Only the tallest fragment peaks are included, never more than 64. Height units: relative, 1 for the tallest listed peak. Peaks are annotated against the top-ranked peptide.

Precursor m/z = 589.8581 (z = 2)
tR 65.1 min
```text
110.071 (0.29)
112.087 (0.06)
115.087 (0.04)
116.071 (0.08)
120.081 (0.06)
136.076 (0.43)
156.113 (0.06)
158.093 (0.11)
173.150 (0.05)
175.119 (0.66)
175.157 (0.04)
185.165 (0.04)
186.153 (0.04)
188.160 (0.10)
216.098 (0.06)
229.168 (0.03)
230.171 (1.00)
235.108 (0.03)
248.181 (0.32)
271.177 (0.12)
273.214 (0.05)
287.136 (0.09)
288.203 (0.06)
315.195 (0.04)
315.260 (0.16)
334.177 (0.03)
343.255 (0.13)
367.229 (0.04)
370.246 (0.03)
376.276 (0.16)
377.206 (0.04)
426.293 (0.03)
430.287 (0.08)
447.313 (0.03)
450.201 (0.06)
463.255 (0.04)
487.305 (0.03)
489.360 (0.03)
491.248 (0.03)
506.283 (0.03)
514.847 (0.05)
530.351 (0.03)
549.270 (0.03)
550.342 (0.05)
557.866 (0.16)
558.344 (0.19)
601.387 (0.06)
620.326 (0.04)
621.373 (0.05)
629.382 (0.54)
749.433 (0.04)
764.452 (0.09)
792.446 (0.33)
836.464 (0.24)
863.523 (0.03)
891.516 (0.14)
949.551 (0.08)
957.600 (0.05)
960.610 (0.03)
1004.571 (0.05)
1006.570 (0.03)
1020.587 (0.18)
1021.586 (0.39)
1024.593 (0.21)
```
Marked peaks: 112.087 -> imm. R-NH3, 136.076 -> imm. Y, 158.093 -> y1-NH3, 175.119 -> y1, 216.098 -> SQ internal, 230.171 -> intact tag, 235.108 -> AY internal, 271.177 -> y2-NH3, 287.136 -> SQA internal, 288.203 -> y2, 315.260 -> a1, 334.177 -> AYV internal, 343.255 -> b1, 370.246 -> y3-NH3, 430.287 -> b2, 450.201 -> SQAY internal, 530.351 -> a3, 558.344 -> b3, 601.387 -> a4, 621.373 -> y5, 629.382 -> b4, 749.433 -> y6, 764.452 -> a5, 792.446 -> b5, 836.464 -> y7, 863.523 -> a6, 891.516 -> b6
Putative IDs: {"(+229.16)-ISQAYVIR": "high, 99%"}
Modifications: a TMT 6/10/11-plex tag on the N-terminus; Calculated monoisotopic mass: 1177.7022 Da; Backbone bonds with an ion: 7 of 7; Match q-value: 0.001; Protein: Multifunctional procollagen lysine hydroxylase and glycosyltransferase LH3 (PLOD3, O60568); Position in protein: 461-468; Measured neutral mass: 1177.702 Da; Order taken from the database: none

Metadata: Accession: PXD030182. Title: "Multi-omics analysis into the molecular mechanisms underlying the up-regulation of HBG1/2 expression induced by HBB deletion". Sample: Homo sapiens. Sample conditions: strain: HUDEP2; material: cells; mixed conditions: wild type and HBB knockout. Proteins were proteolysed with trypsin. The instrument was LTQ Orbitrap, and the fragmentation method was HCD.